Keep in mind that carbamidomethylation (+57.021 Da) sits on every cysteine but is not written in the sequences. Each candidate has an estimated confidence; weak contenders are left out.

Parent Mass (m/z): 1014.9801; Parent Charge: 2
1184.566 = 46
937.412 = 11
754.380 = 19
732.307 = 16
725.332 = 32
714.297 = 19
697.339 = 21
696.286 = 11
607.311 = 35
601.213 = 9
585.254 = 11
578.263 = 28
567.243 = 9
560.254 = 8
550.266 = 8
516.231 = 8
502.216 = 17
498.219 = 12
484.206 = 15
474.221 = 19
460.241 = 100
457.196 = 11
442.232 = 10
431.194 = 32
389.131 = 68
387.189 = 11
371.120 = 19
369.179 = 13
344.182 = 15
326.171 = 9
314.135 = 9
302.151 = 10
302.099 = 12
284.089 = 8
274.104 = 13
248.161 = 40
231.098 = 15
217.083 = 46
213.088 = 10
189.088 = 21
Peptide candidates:
1. SEGDITELPGFEFFPDTK (prob. 99%)
PTMs: none | Formula: C93H133N19O32 | Calculated monoisotopic mass: 2027.9364 Da | Backbone bonds with an ion: 10 of 17 | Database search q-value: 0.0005 | Termini: one end was not made by the enzyme
Interpreted peaks:
248.16  y2
460.24  y4
607.31  y5
754.38  y6
1184.57  y10
217.08  b2
274.10  b3
389.13  b4
502.22  b5
732.31  b7
442.23  y4-H2O
371.12  b4-H2O
484.21  b5-H2O
585.25  b6-H2O
714.30  b7-H2O
189.09  a2
474.22  a5
213.09  int. PD
231.10  int. TE
284.09  int. EGD-H2O
302.10  int. EGD
302.15  int. PGF
314.14  int. PDT
326.17  int. ITE-H2O
344.18  int. ITE
387.19  int. GDIT
431.19  int. PGFE
578.26  int. PGFEF
725.33  int. PGFEFF

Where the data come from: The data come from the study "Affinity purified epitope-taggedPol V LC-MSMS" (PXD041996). Sample organism: Arabidopsis thaliana. RNA polymerase V was affinity purified from an Arabidopsis thaliana T87 cell line stably expressing FLAG-tagged NRPE1 and analysed by LC-MS/MS to confirm its subunit composition, supporting a cryo-EM structure of the Pol V elongation complex bound to KTF1. A single run was acquired. Cleaved with trypsin. Instrument used: Q Exactive. Fragmentation used: HCD.